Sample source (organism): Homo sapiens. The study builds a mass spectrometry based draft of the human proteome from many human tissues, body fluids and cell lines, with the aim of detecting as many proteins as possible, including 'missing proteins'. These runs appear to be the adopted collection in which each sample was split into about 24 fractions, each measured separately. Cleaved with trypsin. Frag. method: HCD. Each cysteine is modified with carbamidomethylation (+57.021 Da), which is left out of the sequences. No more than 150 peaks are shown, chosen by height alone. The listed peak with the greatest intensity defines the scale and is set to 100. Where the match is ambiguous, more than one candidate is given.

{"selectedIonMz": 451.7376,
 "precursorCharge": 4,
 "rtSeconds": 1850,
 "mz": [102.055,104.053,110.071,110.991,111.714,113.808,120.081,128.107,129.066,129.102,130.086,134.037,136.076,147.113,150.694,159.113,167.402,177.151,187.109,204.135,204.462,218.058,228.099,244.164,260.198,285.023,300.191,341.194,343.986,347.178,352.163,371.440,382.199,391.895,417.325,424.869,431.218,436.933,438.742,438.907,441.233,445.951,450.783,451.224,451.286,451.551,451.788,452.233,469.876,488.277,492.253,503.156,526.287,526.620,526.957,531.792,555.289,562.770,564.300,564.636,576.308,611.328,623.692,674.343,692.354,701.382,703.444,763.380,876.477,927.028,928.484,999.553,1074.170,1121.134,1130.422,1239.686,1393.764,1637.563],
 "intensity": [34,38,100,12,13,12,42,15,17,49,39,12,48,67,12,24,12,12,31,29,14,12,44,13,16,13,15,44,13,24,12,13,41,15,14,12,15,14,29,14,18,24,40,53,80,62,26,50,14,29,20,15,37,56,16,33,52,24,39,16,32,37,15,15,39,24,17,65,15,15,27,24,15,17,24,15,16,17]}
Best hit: [Acetyl]-ANIRNMSVIAHVDHGK
Conf.: confident
Modified residues: acetylation on the N-terminus; Theoretical neutral mass: 1802.9210 Da; Precursor mass error: +0.2 ppm; Backbone bonds with an ion: 12 of 15; From protein: Elongation factor 2 (EEF2, P13639); Protein positions: 17-32; Organism: Homo sapiens
Identified fragments:
ion	m/z
y(1)	147.113
y(2)	204.135
y(3)	341.194
y(5)	555.289
y(6)	692.354
y(7)	763.380
y(7)++	382.199
y(8)	876.477
y(8)++	438.742
y(9)++	488.277
y(10)++	531.792
y(14)+++	526.287
y(15)+++	564.300
b(2)	228.099
b(5)	611.328
b(8)	928.484
y(1)-H2O	129.102
y(1)-NH3	130.086
y(2)-NH3	187.109
y(6)-H2O	674.343
SVI internal	300.191
HVD internal	352.163
imm(M)	104.053
imm(H)	110.071
y(14)+++ isotope	526.620
y(14)+++ 2nd isotope	526.957
y(15)+++ isotope	564.636